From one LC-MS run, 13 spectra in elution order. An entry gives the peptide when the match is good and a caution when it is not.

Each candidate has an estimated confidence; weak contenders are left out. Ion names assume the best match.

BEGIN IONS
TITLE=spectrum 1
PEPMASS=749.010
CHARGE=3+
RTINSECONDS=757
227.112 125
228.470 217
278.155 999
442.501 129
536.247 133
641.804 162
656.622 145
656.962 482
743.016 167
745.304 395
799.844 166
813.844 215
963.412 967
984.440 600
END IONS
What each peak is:
- y(2), 278.155
- y(10)^2, 641.804
- b(4), 536.247
- b(8), 963.412
- b(12)^2, 745.304
- b(13)^2, 813.844
- b(16)^2, 984.440
- b(2)-17, 227.112
- parent-18^3, 743.016
First choice: SRYEQSPDHHHDHLIDMK (90%)
PTMs: none; Formula: C95H141N31O31S; Calculated monoisotopic mass: 2244.0130 Da; Source protein: Ferric uptake regulation protein (fur, A0A0H3C2M1); Position in protein: 77-94; Organism: Caulobacter vibrioides; Precursor neutral mass: 2244.008 Da

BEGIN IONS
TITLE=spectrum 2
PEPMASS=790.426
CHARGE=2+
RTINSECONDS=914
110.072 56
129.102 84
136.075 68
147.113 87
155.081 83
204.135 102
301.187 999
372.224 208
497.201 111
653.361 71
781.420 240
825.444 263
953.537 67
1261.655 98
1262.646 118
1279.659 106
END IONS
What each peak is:
- y(1), 147.113
- y(2), 204.135
- y(3), 301.187
- y(4), 372.224
- y(9), 825.444
- y(10), 953.537
- b(13), 1279.659
- y(1)-18, 129.102
- y(7)-18, 653.361
- b(5)-17, 497.201
- b(13)-18, 1261.655
- b(13)-17, 1262.646
- parent-18^2, 781.420
- internal PG, 155.081
First choice: QAEQGLKPGAEVAPGK (90%)
PTMs: none; Formula: C68H114N20O23; Calculated monoisotopic mass: 1578.8366 Da; Source protein: Uncharacterized protein (CCNA_03970, A0A0H3IWJ9); Position in protein: 30-45; Organism: Caulobacter vibrioides; Precursor neutral mass: 1578.837 Da

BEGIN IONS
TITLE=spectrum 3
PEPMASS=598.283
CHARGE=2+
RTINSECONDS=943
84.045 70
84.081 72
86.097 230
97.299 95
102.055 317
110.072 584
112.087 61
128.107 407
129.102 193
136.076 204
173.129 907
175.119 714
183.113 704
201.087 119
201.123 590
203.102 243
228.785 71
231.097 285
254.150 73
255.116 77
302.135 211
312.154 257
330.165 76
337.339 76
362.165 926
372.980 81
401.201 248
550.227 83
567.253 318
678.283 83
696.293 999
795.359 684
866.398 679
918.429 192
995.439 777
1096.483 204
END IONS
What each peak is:
- y(1), 175.119
- y(4), 567.253
- y(5), 696.293
- y(6), 795.359
- y(7), 866.398
- y(8), 995.439
- y(9), 1096.483
- b(2), 201.123
- b(3), 330.165
- b(4), 401.201
- y(4)-17, 550.227
- y(5)-18, 678.283
- b(2)-18, 183.113
- b(3)-18, 312.154
- a(2), 173.129
- internal EA, 201.087
- internal TE-28, 203.102
- internal TE, 231.097
- internal TEA, 302.135
- imm E-18, 84.045
- imm E, 102.055
- imm R-17, 112.087
- imm Y, 136.076
First choice: VTEAVENYDR (99%)
PTMs: none; Formula: C50H78N14O20; Calculated monoisotopic mass: 1194.5517 Da; Source protein: M28 Zn-Peptidase (CCNA_00933, A0A0H3C4Z2); Position in protein: 315-324; Organism: Caulobacter vibrioides; Precursor neutral mass: 1194.551 Da

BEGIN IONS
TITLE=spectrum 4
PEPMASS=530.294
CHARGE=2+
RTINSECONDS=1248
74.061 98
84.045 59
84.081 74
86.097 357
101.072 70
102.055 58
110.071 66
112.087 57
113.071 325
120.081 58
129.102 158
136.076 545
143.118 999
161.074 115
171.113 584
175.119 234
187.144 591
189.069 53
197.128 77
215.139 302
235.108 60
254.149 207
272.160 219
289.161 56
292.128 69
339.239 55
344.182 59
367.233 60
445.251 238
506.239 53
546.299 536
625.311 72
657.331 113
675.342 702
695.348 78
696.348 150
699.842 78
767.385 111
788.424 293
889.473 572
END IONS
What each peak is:
- y(1), 175.119
- y(2), 289.161
- y(4), 445.251
- y(5), 546.299
- y(6), 675.342
- y(7), 788.424
- y(8), 889.473
- b(2), 171.113
- b(3), 272.160
- y(6)-18, 657.331
- b(3)-18, 254.149
- b(4)-18, 367.233
- a(2), 143.118
- internal TL-28, 187.144
- internal TL-18, 197.128
- internal TL, 215.139
- internal TLE, 344.182
- imm T, 74.061
- imm E-18, 84.045
- imm L/I, 86.097
- imm E, 102.055
- imm R-17, 112.087
First choice: AVTLETGVNR (99%)
PTMs: none; Formula: C44H78N14O16; Calculated monoisotopic mass: 1058.5720 Da; Source protein: Ribonuclease PH (rph, B8GXP2); Position in protein: 13-22; Organism: Caulobacter vibrioides; Precursor neutral mass: 1058.573 Da

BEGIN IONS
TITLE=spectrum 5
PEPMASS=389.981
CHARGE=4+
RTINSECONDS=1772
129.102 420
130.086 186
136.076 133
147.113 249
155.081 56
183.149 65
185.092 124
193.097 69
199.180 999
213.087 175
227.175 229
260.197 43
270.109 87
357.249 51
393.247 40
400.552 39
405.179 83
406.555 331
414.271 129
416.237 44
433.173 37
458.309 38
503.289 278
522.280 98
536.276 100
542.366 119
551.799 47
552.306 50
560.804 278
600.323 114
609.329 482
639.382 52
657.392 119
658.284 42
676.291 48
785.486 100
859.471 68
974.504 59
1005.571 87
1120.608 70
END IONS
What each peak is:
- y(1), 147.113
- y(2), 260.197
- y(3), 357.249
- y(4), 414.271
- y(5), 542.366
- y(6), 657.392
- y(7), 785.486
- y(7)^2, 393.247
- y(9), 1005.571
- y(9)^2, 503.289
- y(10), 1120.608
- y(10)^2, 560.804
- y(11)^2, 609.329
- y(11)^3, 406.555
- b(2), 227.175
- y(1)-18, 129.102
- y(1)-17, 130.086
- y(6)-18, 639.382
- y(10)-18^2, 551.799
- y(11)-18^2, 600.323
- a(2), 199.180
- internal GP, 155.081
- internal PD-28, 185.092
- internal PD, 213.087
- internal PDG, 270.109
- internal PDGY, 433.173
- internal PDGYKD, 676.291
- imm Y, 136.076
First choice: LLLPDGYKDKGPIK (99%)
PTMs: none; Formula: C73H121N17O20; Calculated monoisotopic mass: 1555.8974 Da; Source protein: Cell division protein DipM (dipM, A0A0H3C9Q9); Position in protein: 213-226; Organism: Caulobacter vibrioides; Precursor neutral mass: 1555.895 Da

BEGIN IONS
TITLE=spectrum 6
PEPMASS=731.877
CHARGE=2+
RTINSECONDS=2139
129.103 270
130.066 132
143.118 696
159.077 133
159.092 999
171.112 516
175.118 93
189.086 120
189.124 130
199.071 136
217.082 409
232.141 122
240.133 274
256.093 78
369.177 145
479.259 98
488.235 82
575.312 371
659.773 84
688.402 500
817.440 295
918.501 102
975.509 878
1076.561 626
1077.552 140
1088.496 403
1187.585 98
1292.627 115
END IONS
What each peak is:
- y(1), 175.118
- y(2), 232.141
- y(5), 575.312
- y(6), 688.402
- y(7), 817.440
- y(8), 918.501
- y(9), 975.509
- y(10), 1076.561
- y(12), 1292.627
- b(2), 171.112
- b(5), 488.235
- y(9)-18^2, 479.259
- y(11)-18, 1187.585
- b(3)-18, 240.133
- b(4)-18, 369.177
- a(2), 143.118
- internal TG, 159.077
- internal SE-28, 189.086
- internal SE-18, 199.071
- internal SE, 217.082
First choice: GLSETGTEITELGR (99%)
PTMs: none; Formula: C60H103N17O25; Calculated monoisotopic mass: 1461.7311 Da; Source protein: Phosphohydrolase, Icc family (CCNA_01216, A0A0H3C7L2); Position in protein: 279-292; Organism: Caulobacter vibrioides; Precursor neutral mass: 1461.739 Da

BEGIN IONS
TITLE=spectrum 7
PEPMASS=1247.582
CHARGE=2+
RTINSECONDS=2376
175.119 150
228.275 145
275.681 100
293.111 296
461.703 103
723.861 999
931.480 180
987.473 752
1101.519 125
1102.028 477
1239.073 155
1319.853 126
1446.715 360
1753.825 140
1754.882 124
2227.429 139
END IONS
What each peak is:
- y(1), 175.119
- y(8), 931.480
- y(13), 1446.715
- y(13)^2, 723.861
- y(18)^2, 987.473
- y(20)^2, 1101.519
- b(2), 293.111
- parent-17^2, 1239.073
First choice: YEVEPEVSDFAPAEPSRPMSTR (60%)
Precursor neutral mass: 2493.149 Da

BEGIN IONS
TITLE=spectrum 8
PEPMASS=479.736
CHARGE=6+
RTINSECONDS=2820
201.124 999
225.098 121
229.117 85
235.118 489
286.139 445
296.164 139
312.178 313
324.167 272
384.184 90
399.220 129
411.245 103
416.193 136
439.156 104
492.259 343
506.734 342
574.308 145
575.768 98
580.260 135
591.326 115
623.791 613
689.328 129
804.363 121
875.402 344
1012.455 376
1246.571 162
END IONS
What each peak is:
- y(2), 312.178
- y(3), 411.245
- y(4), 574.308
- y(5), 689.328
- y(6), 804.363
- y(7), 875.402
- y(8), 1012.455
- y(8)^2, 506.734
- y(10), 1246.571
- y(10)^2, 623.791
- y(10)^3, 416.193
- b(3), 286.139
- b(4), 399.220
- internal LD-28, 201.124
- internal SH, 225.098
- internal LD, 229.117
- internal PH, 235.118
- internal VSH, 324.167
- internal HADD, 439.156
- internal PAVSH, 492.259
- internal PAVSHV, 591.326
First choice: GLDIPAVSHVFNYDVPHHADDYVHR (90%)
PTMs: none; Formula: C130H185N37O38; Calculated monoisotopic mass: 2872.3681 Da; Source protein: DEAD-box ATP-dependent RNA helicase RhpA (rhlB, A0A0H3C8I9); Position in protein: 309-333; Organism: Caulobacter vibrioides; Precursor neutral mass: 2872.372 Da

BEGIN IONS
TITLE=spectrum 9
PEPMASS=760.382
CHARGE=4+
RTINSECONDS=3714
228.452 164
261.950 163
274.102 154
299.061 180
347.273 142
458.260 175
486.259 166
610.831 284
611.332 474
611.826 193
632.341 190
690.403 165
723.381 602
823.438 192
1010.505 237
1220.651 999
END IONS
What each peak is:
- y(9), 1010.505
- y(11), 1220.651
- y(11)^2, 610.831
- y(14)^2, 723.381
- y(16)^2, 823.438
- b(5), 486.259
- a(5), 458.260
- internal GDT, 274.102
First choice: VGDTLPAATFMTSTAEGPAPISTDDIFKGK (60%)
Precursor neutral mass: 3037.499 Da

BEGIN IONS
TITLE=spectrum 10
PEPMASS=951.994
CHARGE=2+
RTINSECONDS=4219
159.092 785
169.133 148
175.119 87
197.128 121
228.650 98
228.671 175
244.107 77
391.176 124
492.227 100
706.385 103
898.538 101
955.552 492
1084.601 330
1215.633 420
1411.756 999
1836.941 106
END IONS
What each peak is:
- y(1), 175.119
- y(8), 898.538
- y(9), 955.552
- y(10), 1084.601
- y(11), 1215.633
- y(13), 1411.756
- y(13)^2, 706.385
- b(3), 391.176
- b(4), 492.227
- internal PV-28, 169.133
- internal PV, 197.128
- internal GW, 244.107
- imm W, 159.092
First choice: FGWTPVMEGPTIIGLER (90%)
PTMs: none; Formula: C88H135N21O24S; Calculated monoisotopic mass: 1901.9710 Da; Source protein: Glutamate--cysteine ligase (CCNA_03527, A0A0H3CDJ0); Position in protein: 68-84; Organism: Caulobacter vibrioides; Precursor neutral mass: 1901.973 Da

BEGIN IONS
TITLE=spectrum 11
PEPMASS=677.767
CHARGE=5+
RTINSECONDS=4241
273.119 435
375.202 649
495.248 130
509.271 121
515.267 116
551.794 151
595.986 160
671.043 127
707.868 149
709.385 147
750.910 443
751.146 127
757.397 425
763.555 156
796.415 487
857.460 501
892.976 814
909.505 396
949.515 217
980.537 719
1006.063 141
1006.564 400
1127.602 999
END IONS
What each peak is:
- y(6), 757.397
- y(12)^2, 707.868
- y(15)^2, 857.460
- y(16)^2, 892.976
- y(17)^2, 949.515
- y(18)^2, 1006.063
- y(18)^3, 671.043
- b(3), 273.119
First choice: ASNLPFSTKEEAVILASIVEKETGLAEERPR (60%)
Precursor neutral mass: 3383.799 Da
Further peaks fit a co-eluting peptide: NLFALSSLFTNK (2+), giving b(3) 375.202, y(4) 509.271, y(6) 709.385, y(7) 796.415, y(8) 909.505, y(9) 980.537, y(10) 1127.602

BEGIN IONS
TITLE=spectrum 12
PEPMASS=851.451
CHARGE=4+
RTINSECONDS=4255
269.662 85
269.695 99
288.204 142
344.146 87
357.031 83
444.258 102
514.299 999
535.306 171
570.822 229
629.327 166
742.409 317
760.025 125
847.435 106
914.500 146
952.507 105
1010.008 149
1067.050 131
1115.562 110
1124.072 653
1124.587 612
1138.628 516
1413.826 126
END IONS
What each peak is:
- y(2), 288.204
- y(4), 514.299
- y(5), 629.327
- y(6), 742.409
- y(8), 914.500
- b(16)^2, 847.435
- b(18)^2, 952.507
- b(19)^2, 1010.008
- b(21)^2, 1124.072
- y(10)-18, 1138.628
- b(21)-17^2, 1115.562
- internal DLD, 344.146
First choice: GSDRVVLAPSC[+57.0215]SLLHTPIDLDLETALDPEIR (90%)
PTMs: carbamidomethylation on C11; Formula: C147H244N40O50S; Calculated monoisotopic mass: 3401.7501 Da; Source protein: 5-methyltetrahydropteroyltriglutamate--homocysteine methyltransferase (metE, Q9AAW1); Position in protein: 334-364; Organism: Caulobacter vibrioides; Precursor neutral mass: 3401.775 Da

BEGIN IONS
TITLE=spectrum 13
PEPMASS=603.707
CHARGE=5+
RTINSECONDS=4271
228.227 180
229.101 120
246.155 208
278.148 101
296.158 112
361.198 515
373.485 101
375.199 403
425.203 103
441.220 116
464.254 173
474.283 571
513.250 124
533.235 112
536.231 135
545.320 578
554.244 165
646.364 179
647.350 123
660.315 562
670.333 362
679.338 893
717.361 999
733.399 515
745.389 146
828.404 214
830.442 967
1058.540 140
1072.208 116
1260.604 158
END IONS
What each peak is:
- y(2), 361.198
- y(3), 474.283
- y(4), 545.320
- y(5), 646.364
- y(6), 733.399
- y(11), 1260.604
- y(12)^2, 679.338
- b(5), 533.235
- b(7), 717.361
- b(8), 830.442
- b(9)^2, 464.254
- b(10), 1058.540
- b(14)^2, 745.389
- y(12)-18^2, 670.333
- y(15)-17^2, 828.404
- internal PM, 229.101
- internal PPT-18, 278.148
- internal PPT, 296.158
- internal PPTE, 425.203
- internal PMVAN, 513.250
- internal PPTEE, 554.244
- internal PMVANF, 660.315
First choice: KGMDTLALPMVANFPAPPTEEASTAIWR (90%)
PTMs: none; Formula: C135H212N34O40S2; Calculated monoisotopic mass: 3013.5041 Da; Source protein: Soluble lytic murein transglycosylase SdpA (sdpA, A0A0H3C7P1); Position in protein: 278-305; Organism: Caulobacter vibrioides; Precursor neutral mass: 3013.499 Da

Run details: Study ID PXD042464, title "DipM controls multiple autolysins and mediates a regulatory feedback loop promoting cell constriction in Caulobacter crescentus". Material from Caulobacter vibrioides was analysed. Recorded for this sample: strain: NA1000 derivative; material: cells; extract: anti-FLAG co-immunoprecipitation after formaldehyde crosslinking. The digestion used trypsin. Note that the data were acquired on Q Exactive Plus with HCD fragmentation.